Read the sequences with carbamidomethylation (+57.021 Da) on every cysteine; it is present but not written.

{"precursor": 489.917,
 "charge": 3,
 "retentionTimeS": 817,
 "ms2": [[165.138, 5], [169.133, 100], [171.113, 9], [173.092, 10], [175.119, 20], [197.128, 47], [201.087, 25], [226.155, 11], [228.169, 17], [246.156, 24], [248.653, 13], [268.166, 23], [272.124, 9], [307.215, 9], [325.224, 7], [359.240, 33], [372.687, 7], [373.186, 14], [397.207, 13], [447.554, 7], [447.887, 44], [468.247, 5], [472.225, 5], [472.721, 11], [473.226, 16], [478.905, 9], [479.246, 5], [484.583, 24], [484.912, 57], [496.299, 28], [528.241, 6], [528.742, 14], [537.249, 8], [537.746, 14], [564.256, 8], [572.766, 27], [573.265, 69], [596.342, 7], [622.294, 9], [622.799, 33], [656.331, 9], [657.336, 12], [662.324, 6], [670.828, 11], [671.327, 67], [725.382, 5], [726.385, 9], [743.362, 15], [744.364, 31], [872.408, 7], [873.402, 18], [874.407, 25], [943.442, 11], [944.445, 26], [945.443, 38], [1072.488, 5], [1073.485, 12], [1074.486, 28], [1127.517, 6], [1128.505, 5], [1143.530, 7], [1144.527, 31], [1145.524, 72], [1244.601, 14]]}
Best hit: KPVAEAESCHLAR
ID confidence: 0.99
PTMs: only the fixed ones
Molecular formula: C61H102N20O20S
Bond coverage: 11 of 12
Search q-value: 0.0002
Protein's organism: Equus caballus
Neutral mass: 1466.729 Da
Identified fragments: 175.119 -> y1, 226.155 -> b2, 246.156 -> y2, 248.653 -> y4++, 307.215 -> b3-H2O, 325.224 -> b3, 359.240 -> y3, 472.225 -> y8++, 496.299 -> y4, 596.342 -> b6, 656.331 -> y5, 725.382 -> b7, 743.362 -> y6, 872.408 -> y7, 943.442 -> y8, 1072.488 -> y9, 1143.530 -> y10

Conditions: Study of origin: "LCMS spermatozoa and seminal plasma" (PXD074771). Species: Equus caballus. Sample details: material: spermatozoa (semen pellet). The digesting enzyme was trypsin. Spectra were acquired by HCD fragmentation; the instrument was Q Exactive HF.